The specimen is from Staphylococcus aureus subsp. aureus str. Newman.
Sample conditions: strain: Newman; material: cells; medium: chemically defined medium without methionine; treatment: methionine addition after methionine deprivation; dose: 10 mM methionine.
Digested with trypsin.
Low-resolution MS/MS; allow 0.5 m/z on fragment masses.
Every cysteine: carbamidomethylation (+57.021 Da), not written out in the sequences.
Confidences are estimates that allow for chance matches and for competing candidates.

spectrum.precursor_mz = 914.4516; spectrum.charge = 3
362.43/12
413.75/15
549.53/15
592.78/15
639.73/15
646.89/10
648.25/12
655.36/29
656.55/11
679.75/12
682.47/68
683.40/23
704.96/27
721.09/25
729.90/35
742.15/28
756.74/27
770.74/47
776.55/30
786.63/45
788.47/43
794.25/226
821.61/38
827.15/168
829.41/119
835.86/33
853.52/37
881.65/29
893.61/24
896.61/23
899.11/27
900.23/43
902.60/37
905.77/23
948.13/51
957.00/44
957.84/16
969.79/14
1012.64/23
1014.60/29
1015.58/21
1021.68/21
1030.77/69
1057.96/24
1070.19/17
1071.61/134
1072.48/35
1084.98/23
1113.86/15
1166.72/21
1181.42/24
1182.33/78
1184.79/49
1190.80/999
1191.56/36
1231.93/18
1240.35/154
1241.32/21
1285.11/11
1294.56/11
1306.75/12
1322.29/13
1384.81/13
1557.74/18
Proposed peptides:
* VYVPNDDEGR[Label:13C(6)15N(4)]TTTVIGNAFPDSEVK[Label:13C(6)15N(2)] [99%]
Calculated monoisotopic mass: 2740.3311 Da
Precursor mass error: +0.7 ppm
Bonds covered: 10 of 24
Observed mass: 2740.333 Da
Order not fixed by the main ion series: V1-Y2, P4-E8, G9-T12, N17-A18, P20-K25
Assigned peaks:
362.43/12 ?
413.75/15 ?
549.53/15 ?
592.78/15 ?
639.73/15 ?
646.89/10 ?
648.25/12 ?
655.36/29 ?
656.55/11 ?
679.75/12 ?
682.47/68 y6
683.40/23 y6+i
704.96/27 ?
721.09/25 b13-18^2
729.90/35 b13^2
742.15/28 ?
756.74/27 ?
770.74/47 ?
776.55/30 ?
786.63/45 ?
788.47/43 ?
794.25/226 y15^2 or y22^3
821.61/38 ?
827.15/168 b15-18^2 or y23^3
829.41/119 y7
835.86/33 ?
853.52/37 ?
881.65/29 ?
893.61/24 ?
896.61/23 y17-18^2
899.11/27 ?
900.23/43 ?
902.60/37 ?
905.77/23 y17^2
948.13/51 b18-18^2
957.00/44 b18^2
957.84/16 ?
969.79/14 ?
1012.64/23 ?
1014.60/29 y9
1015.58/21 y9+i
1021.68/21 b19-18^2
1030.77/69 b19^2
1057.96/24 ?
1070.19/17 ?
1071.61/134 y10
1072.48/35 y10+i
1084.98/23 ?
1113.86/15 ?
1166.72/21 y11-18
1181.42/24 ?
1182.33/78 ?
1184.79/49 y11
1190.80/999 y22^2
1191.56/36 ?
1231.93/18 ?
1240.35/154 y23^2
1241.32/21 ?
1285.11/11 ?
1294.56/11 ?
1306.75/12 ?
1322.29/13 ?
1384.81/13 y13
1557.74/18 ?